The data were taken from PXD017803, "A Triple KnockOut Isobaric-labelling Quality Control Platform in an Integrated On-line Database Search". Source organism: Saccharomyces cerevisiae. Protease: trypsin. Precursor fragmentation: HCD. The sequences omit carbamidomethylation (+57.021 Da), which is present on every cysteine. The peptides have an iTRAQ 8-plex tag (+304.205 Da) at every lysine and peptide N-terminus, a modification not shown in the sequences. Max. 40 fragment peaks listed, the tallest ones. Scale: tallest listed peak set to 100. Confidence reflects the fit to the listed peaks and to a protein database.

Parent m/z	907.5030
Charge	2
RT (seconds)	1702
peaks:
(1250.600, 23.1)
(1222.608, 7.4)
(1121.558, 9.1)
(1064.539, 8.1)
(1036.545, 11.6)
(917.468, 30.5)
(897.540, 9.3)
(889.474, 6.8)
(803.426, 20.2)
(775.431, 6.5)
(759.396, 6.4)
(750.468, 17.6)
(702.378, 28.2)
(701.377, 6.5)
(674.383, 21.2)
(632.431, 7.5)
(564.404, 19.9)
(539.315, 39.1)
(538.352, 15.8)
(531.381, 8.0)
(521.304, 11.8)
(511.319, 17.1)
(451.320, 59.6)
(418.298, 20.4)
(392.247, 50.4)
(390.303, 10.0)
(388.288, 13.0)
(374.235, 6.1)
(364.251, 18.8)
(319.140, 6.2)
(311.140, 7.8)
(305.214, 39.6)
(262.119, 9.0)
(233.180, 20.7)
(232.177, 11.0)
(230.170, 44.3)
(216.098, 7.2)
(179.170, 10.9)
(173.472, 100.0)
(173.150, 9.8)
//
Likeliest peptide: SFYTNFGEIK (confidence 0.99)
Intensity explained: 63%; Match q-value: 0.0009; Measured neutral mass: 1812.991 Da; Order not shown by the fragments: none
Matched peaks:
- 216.098: TN internal
- 262.119: NF internal
- 305.214: cleaved tag
- 311.140: FY internal
- 319.140: NFG internal
- 364.251: a1
- 392.247: b1
- 451.320: y1
- 511.319: a2
- 521.304: b2-H2O
- 539.315: b2
- 564.404: y2
- 674.383: a3
- 702.378: b3
- 750.468: y4
- 775.431: a4
- 803.426: b4
- 889.474: a5
- 897.540: y5
- 917.468: b5
- 1036.545: a6
- 1064.539: b6
- 1121.558: b7
- 1222.608: a8
- 1250.600: b8